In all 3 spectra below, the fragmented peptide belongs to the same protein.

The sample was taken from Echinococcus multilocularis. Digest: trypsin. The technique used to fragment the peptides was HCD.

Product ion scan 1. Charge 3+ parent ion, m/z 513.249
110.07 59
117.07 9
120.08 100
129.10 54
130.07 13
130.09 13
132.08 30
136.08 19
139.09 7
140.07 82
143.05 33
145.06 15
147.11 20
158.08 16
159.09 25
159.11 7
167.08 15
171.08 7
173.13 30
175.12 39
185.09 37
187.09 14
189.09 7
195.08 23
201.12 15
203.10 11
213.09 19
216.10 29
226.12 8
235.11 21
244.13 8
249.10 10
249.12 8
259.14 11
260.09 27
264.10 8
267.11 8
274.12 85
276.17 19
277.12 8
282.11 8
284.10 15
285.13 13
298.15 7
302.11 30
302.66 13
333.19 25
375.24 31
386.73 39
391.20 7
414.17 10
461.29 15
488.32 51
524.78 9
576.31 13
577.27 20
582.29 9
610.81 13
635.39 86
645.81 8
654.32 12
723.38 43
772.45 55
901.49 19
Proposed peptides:
1. ETSGDFEHFLVTR | 99%
Matched peaks: 110.07 imm H, 120.08 imm F, 175.12 y1, 203.10 a2, 213.09 b2-H2O, 259.14 y2-NH3, 260.09 int SGD, 276.17 y2, 375.24 y3, 386.73 y6^2, 414.17 int FEH, 488.32 y4, 524.78 y8^2, 582.29 y9^2, 610.81 y10^2, 635.39 y5, 645.81 y11-NH3^2, 654.32 y11^2, 772.45 y6, 901.49 y7

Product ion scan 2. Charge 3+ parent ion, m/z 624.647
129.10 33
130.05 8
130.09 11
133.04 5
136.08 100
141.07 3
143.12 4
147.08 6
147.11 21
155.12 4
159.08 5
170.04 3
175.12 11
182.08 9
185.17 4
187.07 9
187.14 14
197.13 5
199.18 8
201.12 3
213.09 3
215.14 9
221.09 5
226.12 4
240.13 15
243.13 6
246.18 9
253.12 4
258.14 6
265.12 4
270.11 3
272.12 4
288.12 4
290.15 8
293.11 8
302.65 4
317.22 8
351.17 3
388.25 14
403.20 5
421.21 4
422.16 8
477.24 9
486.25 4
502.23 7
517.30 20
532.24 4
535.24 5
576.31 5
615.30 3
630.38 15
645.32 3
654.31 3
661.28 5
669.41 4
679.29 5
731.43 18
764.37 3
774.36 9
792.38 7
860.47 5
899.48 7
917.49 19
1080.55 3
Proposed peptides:
1. EKYEELYGETLEAAVK | 99%
Matched peaks: 129.10 y1-H2O, 130.09 y1-NH3, 136.08 imm Y, 147.11 y1, 159.08 int GE-CO, 187.07 int GE, 187.14 int TL-CO, 197.13 int TL-H2O, 215.14 int TL, 221.09 int YG, 240.13 b2-H2O, 243.13 int EL, 246.18 y2, 258.14 b2, 265.12 int YE-CO, 270.11 int GET-H2O, 272.12 int EAA, 288.12 int GET, 293.11 int YE, 317.22 y3, 388.25 y4, 403.20 b3-H2O, 421.21 b3, 422.16 int YEE, 517.30 y5, 532.24 b4-H2O, 535.24 int YEEL, 630.38 y6, 661.28 b5-H2O, 679.29 b5, 731.43 y7, 774.36 b6-H2O, 792.38 b6, 860.47 y8, 899.48 y9-H2O, 917.49 y9, 1080.55 y10

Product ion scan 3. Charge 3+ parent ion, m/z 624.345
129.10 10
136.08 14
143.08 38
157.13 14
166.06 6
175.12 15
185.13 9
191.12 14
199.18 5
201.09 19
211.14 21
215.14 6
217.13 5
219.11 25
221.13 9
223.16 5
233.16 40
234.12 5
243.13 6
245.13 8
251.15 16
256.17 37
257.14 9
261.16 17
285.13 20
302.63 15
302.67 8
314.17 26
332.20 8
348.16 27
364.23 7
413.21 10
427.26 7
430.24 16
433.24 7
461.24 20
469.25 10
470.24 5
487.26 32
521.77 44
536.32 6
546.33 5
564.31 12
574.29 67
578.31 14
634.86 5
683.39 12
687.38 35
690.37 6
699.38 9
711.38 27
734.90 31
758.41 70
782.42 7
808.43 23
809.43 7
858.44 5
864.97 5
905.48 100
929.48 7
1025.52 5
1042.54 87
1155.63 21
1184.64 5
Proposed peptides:
1. AALFAELLHFAISGPGTR | 99%
Matched peaks: 143.08 b2, 157.13 int AL-CO, 175.12 y1, 185.13 int AL, 191.12 int FA-CO, 201.09 int AE, 215.14 int EL-CO, 219.11 int FA, 223.16 int LH-CO, 233.16 int LF-CO, 243.13 int EL, 251.15 int LH, 256.17 b3, 257.14 int HF-CO, 261.16 int LF, 285.13 int HF, 314.17 int AEL, 332.20 int ALF, 348.16 int FAE, 364.23 int LLH, 413.21 y4-NH3, 427.26 int AELL, 430.24 y4, 461.24 int LFAE, 469.25 y5-H2O, 470.24 y5-NH3, 487.26 y5, 521.77 y10^2, 574.29 y6, 578.31 y11^2, 634.86 y12^2, 687.38 y7, 690.37 y13-H2O^2, 699.38 y13^2, 734.90 y14^2, 758.41 y8, 808.43 y15^2, 905.48 y9, 1025.52 y10-NH3, 1042.54 y10, 1155.63 y11, 1184.64 b11

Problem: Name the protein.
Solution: Annexin (EmuJ_000925300, A0A068YE52).

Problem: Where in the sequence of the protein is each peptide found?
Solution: ETSGDFEHFLVTR (272-284), AALFAELLHFAISGPGTR (292-309), EKYEELYGETLEAAVK (330-345).

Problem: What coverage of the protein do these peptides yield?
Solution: Coverage: 47 of 363 residues, 13%.